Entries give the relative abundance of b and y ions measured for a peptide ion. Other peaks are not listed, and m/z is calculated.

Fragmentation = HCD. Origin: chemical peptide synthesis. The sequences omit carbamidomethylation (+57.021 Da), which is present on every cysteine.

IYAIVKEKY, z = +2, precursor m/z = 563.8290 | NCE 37
182.081 : 100% (y1)
277.155 : 78% (b2)
310.176 : 33% (y2)
348.192 : 55% (b3)
567.314 : 53% (y4)
666.382 : 38% (y5)
779.466 : 19% (y6)
850.503 : 40% (y7)
1013.567 : 17% (y8)

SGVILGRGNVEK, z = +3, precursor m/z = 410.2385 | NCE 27
145.061 : 10% (b2)
147.113 : 14% (y1)
244.129 : 14% (b3)
276.155 : 4% (y2)
342.214 : 1% (b7++)
357.213 : 2% (b4)
375.224 : 1% (y3)
380.209 : 15% (y7++)
427.746 : 1% (b9++)
436.751 : 52% (y8++)
470.297 : 1% (b5)
489.267 : 1% (y4)
493.293 : 100% (y9++)
542.827 : 26% (y10++)
546.288 : 1% (y5)
571.338 : 30% (y11++)
702.389 : 1% (y6)
759.411 : 8% (y7)
854.484 : 1% (b9)
872.495 : 9% (y8)
985.579 : 1% (y9)

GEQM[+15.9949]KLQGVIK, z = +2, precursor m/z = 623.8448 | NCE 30
147.113 : 95% (y1)
187.071 : 38% (b2)
260.197 : 100% (y2)
315.130 : 48% (b3)
359.265 : 4% (y3)
416.287 : 48% (y4)
444.716 : 7% (b8++)
462.165 : 27% (b4)
466.784 : 17% (y8++)
494.250 : 20% (b9++)
530.813 : 27% (y9++)
544.345 : 32% (y5)
590.260 : 13% (b5)
595.334 : 7% (y10++)
657.429 : 64% (y6)
703.344 : 24% (b6)
785.524 : 61% (y7)
831.403 : 22% (b7)
888.424 : 15% (b8)
932.560 : 36% (y8)
987.493 : 53% (b9)
1060.618 : 14% (y9)
1100.577 : 28% (b10)